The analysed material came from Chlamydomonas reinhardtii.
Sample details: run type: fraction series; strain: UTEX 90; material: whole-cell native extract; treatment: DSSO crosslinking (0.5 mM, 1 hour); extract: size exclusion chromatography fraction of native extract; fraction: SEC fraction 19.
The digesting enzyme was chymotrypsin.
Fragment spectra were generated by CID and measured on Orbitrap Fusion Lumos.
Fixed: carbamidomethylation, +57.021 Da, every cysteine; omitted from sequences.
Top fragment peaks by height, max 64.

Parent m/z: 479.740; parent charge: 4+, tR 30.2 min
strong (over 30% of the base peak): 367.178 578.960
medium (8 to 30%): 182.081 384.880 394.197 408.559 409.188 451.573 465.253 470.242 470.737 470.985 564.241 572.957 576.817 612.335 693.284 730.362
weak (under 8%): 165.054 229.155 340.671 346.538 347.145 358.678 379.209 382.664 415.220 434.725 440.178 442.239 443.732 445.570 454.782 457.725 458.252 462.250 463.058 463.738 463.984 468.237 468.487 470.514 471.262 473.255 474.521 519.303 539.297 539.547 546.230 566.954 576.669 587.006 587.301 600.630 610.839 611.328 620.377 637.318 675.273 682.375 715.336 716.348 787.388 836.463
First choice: RVVRHFLEDAESHGTY (90%)
PTMs: none
Monoisotopic mass: 1914.9337 Da
Bonds covered: 6 of 15
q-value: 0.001
From protein: Protease Do-like PDZ domain-containing protein (CHLRE_14g617600v5, A8HNV3)
Position in protein: 306-321
Fragment assignments: 578.96 b15^3 | 408.56 b10^3 | 451.57 b11^3 | 564.24 y5 | 693.28 y6 | 576.82 b9^2 | 384.88 b9^3 | 612.34 b10^2 | 182.08 y1 | 346.54 b8^3 | 519.30 b8^2 | 347.15 y6^2 | 675.27 y6-H2O | 382.66 y7^2 | 454.78 b7^2 | 546.23 y5-H2O | 440.18 y8^2